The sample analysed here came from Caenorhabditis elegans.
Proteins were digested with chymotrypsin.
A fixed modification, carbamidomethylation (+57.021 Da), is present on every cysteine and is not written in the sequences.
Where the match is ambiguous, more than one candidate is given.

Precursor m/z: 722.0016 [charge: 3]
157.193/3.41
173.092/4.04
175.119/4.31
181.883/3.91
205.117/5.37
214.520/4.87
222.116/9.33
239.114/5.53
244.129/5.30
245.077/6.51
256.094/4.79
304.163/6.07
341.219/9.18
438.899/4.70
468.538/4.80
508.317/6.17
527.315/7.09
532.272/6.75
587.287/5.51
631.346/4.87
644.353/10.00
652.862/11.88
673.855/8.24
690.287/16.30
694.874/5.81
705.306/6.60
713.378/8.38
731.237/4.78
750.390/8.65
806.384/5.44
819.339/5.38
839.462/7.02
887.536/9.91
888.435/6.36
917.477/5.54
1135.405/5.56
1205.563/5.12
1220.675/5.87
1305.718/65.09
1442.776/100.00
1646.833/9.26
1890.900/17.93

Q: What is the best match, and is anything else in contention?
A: GSEDEEEDEEKKKVVEER - confident, 99%

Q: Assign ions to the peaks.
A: 1890.900: y15, 887.536: y7, 1646.833: y13, 750.390: y12-H2O++, 532.272: y4, 888.435: y14++, 508.317: y8++, 304.163: y2, 694.874: y11++, 631.346: y5, 256.094: b3-H2O, 175.119: y1